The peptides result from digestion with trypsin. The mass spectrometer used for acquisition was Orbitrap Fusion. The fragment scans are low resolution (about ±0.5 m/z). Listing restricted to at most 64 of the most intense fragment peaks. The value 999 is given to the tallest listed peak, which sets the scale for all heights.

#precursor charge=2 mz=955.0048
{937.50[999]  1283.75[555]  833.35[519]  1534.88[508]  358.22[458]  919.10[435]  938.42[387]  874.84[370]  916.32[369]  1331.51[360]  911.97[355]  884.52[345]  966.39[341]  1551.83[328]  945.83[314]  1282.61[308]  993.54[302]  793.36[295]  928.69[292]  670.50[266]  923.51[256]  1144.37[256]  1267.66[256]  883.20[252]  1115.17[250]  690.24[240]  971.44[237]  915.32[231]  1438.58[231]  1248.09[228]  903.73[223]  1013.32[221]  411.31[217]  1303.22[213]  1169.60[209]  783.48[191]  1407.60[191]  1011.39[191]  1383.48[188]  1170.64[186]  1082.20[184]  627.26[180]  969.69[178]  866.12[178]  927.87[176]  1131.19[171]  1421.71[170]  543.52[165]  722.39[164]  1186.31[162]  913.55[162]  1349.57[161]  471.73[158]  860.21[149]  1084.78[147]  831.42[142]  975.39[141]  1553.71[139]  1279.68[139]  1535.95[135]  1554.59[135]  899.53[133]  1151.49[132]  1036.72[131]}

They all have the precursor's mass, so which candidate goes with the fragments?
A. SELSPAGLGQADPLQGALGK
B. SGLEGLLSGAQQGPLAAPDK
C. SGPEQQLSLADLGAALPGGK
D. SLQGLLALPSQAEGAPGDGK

C - SGPEQQLSLADLGAALPGGK. Number of matched b and y ions: 5 for A, 4 for B, 14 for C and 1 for D.

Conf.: very strong, 99%
Fragment matches: y4 358.22; y8 670.50; y9 783.48; y11 969.69; y13 1169.60; y14 1282.61; y18++ 883.20; y19++ 911.97; b6 627.26; b10 1011.39; b15 1438.58; b16 1551.83; b7-H2O 722.39; b9-NH3 923.51; b10-H2O 993.54; b13-NH3 1279.68; b14-H2O 1349.57; b15-NH3 1421.71; precursor-H2O++ 945.83; y13 13C 1170.64